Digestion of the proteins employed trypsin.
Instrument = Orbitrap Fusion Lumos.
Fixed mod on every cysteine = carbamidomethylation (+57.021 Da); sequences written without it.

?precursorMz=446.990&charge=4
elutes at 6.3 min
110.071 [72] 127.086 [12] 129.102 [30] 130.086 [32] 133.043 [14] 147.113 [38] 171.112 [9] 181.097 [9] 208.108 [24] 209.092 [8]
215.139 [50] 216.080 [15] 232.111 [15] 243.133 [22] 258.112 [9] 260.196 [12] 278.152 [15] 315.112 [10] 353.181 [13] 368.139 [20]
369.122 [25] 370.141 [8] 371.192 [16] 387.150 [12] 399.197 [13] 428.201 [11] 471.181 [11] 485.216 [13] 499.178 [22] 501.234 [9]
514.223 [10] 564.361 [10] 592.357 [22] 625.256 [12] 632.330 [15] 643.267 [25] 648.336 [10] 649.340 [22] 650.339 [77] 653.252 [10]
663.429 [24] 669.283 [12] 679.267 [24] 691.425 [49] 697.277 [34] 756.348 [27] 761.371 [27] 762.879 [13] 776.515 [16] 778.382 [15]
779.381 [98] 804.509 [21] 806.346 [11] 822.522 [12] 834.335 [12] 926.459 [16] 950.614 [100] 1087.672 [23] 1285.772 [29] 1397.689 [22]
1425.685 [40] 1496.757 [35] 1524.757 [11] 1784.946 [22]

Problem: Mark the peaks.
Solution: 110.071 -> immonium H, 129.102 -> y1-H2O, 130.086 -> y1-NH3, 133.043 -> immonium C(cam), 147.113 -> y1, 181.097 -> a2, 209.092 -> b2, 260.196 -> y2, 369.122 -> b3, 592.357 -> internal PQRPL, 691.425 -> internal PQRPLV, 950.614 -> y8, 1087.672 -> y9, 1285.772 -> y11

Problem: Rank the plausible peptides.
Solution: [-17.0265]-QPCMPTHPQRPLVLK [0.98]
Another precursor seems to contribute: GPCVAVLEDHDK/3 at m/z 447.22, with 315.112 -> b3, 399.197 -> y3, 485.216 -> b5, 514.223 -> y4, 643.267 -> y5, 756.348 -> y6, 926.459 -> y8